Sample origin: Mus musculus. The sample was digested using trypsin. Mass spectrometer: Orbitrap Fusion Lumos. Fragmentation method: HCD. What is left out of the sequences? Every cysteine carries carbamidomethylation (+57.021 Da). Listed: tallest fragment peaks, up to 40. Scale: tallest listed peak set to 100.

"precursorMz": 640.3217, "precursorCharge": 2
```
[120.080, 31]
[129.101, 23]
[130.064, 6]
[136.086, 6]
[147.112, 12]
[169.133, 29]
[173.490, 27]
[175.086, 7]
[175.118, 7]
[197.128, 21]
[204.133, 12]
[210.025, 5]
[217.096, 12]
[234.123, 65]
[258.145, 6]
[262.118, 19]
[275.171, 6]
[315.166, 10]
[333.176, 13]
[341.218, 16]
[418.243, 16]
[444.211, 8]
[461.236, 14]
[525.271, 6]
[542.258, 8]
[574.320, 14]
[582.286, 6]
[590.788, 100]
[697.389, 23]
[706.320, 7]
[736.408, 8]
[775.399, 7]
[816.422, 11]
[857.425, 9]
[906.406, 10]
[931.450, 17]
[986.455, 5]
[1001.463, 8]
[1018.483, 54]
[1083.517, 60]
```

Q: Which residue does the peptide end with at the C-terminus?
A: Residue: lysine (K).

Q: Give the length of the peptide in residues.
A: Length: 11 residues.

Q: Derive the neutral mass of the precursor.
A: Computed: 1278.629 Da. Method: (m/z − 1.00728) × 2.

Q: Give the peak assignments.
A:
y10^2: 590.79
y9: 1083.52
a2: 169.13
y1-18: 129.10
y6: 697.39
b2: 197.13
y1: 147.11
y7: 857.43
y9^2: 542.26
y2: 275.17
y2-17: 258.15
y8: 986.46

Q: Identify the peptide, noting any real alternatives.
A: VPPECPPVEQK
Confidence: near certain, 99%
Apparently also in the isolation window: NFSDNQLQEGK/2 at m/z 640.30, with y2 204.13, b2 262.12, y3 333.18, y4 461.24, y5 574.32, y7 816.42, y8 931.45, y9 1018.48